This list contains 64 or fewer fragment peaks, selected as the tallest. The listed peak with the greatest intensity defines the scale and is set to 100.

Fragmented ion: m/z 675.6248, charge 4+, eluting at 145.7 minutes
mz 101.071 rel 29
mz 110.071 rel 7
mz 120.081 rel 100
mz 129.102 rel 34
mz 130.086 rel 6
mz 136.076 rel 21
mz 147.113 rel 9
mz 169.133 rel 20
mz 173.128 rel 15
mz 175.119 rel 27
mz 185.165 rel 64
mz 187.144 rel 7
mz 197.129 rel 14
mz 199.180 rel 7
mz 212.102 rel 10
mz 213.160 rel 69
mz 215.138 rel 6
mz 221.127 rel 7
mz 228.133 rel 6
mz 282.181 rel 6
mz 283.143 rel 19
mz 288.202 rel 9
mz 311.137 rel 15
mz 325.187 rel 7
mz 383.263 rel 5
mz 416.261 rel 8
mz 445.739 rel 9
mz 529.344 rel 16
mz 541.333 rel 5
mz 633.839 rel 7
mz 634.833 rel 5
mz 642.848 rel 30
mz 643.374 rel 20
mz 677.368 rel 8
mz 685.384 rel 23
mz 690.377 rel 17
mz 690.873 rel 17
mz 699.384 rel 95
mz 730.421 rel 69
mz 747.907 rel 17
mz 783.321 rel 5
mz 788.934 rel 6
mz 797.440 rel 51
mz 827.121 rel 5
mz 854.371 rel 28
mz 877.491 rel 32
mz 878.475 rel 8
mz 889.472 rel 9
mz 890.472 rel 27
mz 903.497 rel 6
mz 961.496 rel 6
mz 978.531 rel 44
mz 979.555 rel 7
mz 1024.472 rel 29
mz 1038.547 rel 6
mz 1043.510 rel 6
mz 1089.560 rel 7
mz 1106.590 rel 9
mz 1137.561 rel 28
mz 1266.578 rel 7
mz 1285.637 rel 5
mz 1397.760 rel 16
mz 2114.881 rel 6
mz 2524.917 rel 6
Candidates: {"KLLEGEEN[Deamidated]RITIPVQTFSNLQIR": 0.90}
Modifications: deamidation on N8
Chemical formula: C119H199N33O38
Matched intensity: 56%
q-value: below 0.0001
Source protein: Glial fibrillary acidic protein (GFAP, P14136)
Species: Homo sapiens
Neutral mass: 2698.470 Da
Residues whose order the peaks leave open: K1-G5, E7-T11, S18-N19
Marked peaks: imm. Q at 101.071, imm. F at 120.081, b3-H2O^2 at 169.133, y1 at 175.119, int. IT-CO at 187.144, int. PV at 197.129, int. IT at 215.138, int. VQ at 228.133, y2 at 288.202, int. PVQ at 325.187, y3 at 416.261, y4 at 529.344, b5 at 541.333, b11-H2O^2 at 633.839, b11^2 at 642.848, y17^3 at 677.368, b12-H2O^2 at 690.377, b12-NH3^2 at 690.873, b12^2 at 699.384, y6 at 730.421, b13^2 at 747.907, b14-NH3^2 at 788.934, b14^2 at 797.440, y7 at 877.491, y8-NH3 at 961.496, y8 at 978.531, y9-NH3 at 1089.560, y9 at 1106.590, b12 at 1397.760

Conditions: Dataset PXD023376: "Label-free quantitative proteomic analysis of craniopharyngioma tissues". Taxon: Homo sapiens. Recorded for this sample: material: tumor tissue; clinical group: adamantinomatous craniopharyngioma. For digestion, trypsin was used. These are HCD spectra acquired on Q Exactive Plus.